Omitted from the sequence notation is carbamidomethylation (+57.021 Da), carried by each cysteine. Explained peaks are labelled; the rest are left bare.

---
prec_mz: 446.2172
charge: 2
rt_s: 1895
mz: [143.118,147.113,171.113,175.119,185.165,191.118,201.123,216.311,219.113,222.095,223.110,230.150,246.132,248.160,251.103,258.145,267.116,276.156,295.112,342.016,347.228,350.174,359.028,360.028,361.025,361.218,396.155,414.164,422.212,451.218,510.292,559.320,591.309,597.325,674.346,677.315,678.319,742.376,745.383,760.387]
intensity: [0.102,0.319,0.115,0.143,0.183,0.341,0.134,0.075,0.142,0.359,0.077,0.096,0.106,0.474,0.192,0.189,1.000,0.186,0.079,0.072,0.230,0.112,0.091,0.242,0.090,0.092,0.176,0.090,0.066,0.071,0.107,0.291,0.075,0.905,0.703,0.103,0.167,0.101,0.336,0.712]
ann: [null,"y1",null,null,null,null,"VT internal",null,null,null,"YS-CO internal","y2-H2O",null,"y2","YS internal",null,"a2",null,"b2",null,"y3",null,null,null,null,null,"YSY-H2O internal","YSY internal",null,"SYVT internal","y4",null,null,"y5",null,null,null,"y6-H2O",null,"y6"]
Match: MYSYVTK
ID confidence: near certain
Alternative assignments: none found
Mass error: -1.1 ppm
Cleavages seen: 6 of 6
Protein: S-formylglutathione hydrolase (ESD, Q08E20)
Location: 120-126
Species: Bos taurus
Precursor neutral mass: 890.420 Da
Order not fixed by the main ion series: none

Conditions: The sample derives from Bos taurus. Sample details: material: testes parenchyma. Digestion enzyme: trypsin. Mass spectrometer Q Exactive, fragmentation HCD.